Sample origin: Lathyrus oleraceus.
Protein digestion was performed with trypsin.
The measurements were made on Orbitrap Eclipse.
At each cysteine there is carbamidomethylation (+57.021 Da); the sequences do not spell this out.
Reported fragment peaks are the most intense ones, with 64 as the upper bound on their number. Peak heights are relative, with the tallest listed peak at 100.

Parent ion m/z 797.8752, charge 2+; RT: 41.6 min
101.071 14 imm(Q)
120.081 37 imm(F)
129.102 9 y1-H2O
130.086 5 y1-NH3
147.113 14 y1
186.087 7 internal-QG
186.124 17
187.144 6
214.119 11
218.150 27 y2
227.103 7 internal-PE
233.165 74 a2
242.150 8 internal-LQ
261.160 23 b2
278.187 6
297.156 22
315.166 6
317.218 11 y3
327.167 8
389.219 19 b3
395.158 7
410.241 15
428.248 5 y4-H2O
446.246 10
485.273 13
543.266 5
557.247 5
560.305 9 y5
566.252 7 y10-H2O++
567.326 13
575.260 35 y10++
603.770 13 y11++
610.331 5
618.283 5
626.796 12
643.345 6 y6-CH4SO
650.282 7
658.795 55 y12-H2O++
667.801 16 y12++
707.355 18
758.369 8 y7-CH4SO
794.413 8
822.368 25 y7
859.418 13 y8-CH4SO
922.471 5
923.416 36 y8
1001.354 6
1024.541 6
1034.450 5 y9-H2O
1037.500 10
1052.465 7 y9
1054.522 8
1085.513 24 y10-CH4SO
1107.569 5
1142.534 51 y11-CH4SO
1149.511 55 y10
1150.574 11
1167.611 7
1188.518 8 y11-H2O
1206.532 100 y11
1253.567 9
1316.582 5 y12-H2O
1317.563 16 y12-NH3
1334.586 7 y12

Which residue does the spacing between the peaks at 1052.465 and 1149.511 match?
It works out to 97.046, which fits proline (P) (residue mass 97.053).

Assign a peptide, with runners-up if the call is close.
FLQGPETDM[Oxidation]NEVAK
How sure: confident, 99%
Could also be: none in contention